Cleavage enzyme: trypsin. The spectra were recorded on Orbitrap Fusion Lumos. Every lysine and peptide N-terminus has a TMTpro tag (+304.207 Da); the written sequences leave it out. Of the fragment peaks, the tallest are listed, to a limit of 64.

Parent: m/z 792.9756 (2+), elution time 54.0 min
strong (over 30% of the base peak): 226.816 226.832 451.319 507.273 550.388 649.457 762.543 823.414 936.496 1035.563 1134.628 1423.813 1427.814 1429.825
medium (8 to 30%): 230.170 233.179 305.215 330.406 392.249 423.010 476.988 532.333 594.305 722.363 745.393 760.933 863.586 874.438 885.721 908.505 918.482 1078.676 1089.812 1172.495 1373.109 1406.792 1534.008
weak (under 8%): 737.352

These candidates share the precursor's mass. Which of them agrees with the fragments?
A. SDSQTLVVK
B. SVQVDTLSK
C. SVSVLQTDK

Which one? A, SDSQTLVVK. b and y ions matched to peaks: 14 for A, 3 for B and 3 for C.

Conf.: confident
Assigned peaks:
ion	m/z
b7	1035.563
y1	451.319
y2	550.388
b6	936.496
b8	1134.628
b5	823.414
y3	649.457
b2	507.273
y4	762.543
y5	863.586
b4	722.363
y7	1078.676
b3	594.305
cleaved tag	305.215
a6	908.505
b6-18	918.482
b1	392.249